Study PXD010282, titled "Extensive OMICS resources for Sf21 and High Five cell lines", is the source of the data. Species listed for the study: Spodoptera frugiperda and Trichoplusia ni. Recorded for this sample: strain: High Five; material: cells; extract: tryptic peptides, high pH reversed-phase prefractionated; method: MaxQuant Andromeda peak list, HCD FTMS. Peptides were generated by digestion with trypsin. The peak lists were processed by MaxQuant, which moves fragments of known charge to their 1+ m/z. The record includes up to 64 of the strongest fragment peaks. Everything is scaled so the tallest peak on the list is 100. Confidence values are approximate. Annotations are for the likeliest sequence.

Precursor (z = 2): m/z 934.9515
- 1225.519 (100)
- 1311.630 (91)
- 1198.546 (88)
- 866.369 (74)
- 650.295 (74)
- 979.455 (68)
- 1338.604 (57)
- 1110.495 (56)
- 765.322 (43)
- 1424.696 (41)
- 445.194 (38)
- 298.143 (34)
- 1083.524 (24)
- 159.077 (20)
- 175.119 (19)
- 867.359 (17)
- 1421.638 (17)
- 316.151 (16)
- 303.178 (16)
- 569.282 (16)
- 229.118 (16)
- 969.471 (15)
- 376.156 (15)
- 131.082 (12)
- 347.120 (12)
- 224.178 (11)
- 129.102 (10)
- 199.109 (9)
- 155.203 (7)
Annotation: [(175.119, "y1"), (298.143, "b3-H2O"), (303.178, "y2"), (316.151, "b3"), (445.194, "b4"), (569.282, "y4"), (969.471, "y8"), (1083.524, "y9"), (1198.546, "y10"), (1311.630, "y11")]
Peptide candidates:
  DTVELLDNGLTEHEQR: firm, 99%
Mods: none
Formula: C77H125N23O31
Error: -1.5 ppm
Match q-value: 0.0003
From protein: L-galactose dehydrogenase-like (LOC113495667, A0A7E5VQ80)
Location: 278-293
Order taken from the database: D1-V3, G9-E12, H13-E14